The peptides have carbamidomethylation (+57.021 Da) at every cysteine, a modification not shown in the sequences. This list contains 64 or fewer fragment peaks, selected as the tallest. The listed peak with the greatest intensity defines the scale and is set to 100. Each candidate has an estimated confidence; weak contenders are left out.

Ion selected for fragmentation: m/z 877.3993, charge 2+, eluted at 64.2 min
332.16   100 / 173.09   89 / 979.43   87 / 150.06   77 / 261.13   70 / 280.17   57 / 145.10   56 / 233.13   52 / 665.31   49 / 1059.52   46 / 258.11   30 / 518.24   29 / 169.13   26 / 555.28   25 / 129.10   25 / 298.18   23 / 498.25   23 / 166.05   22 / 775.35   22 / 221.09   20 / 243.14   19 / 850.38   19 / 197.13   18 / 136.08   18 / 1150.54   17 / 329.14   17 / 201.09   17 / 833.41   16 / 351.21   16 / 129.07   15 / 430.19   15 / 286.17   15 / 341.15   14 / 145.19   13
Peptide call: M[Oxidation]IAWFGGAEPVTAEGAM
ID confidence: secure
Runners-up: none close
Chemical formula: C78H116N18O24S2
Monoisotopic mass: 1752.7851 Da
Precursor error: -0.6 ppm
Matched intensity: 73%
Protein: Soluble lytic murein transglycosylase SdpA (sdpA, A0A0H3C7P1)
Protein positions: 141-157
Organism: Caulobacter vibrioides
Precursor neutral mass: 1752.784 Da
Specificity: one end was not made by the enzyme
Order not fixed by the main ion series: M1-I2, G6-A8, P10-G15
Labelled peaks:
332.16  b3
173.09  int. TA
979.43  b9
150.06  y1
261.13  b2
280.17  int. PVT-H2O
145.10  int. TA-CO
233.13  a2
665.31  b5
258.11  int. GAE
518.24  b4
555.28  int. PVTAEG
298.18  int. PVT
221.09  y2
850.38  b8
197.13  b2-CH4SO
329.14  int. AEGA
201.09  int. AE
129.07  int. GA

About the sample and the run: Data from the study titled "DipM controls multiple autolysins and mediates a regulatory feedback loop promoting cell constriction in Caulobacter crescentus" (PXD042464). The sample originates from Caulobacter vibrioides. The sample: strain: NA1000 derivative; material: cells; extract: anti-FLAG co-immunoprecipitation after formaldehyde crosslinking. The digest was prepared with trypsin. Instrument: Q Exactive Plus, HCD.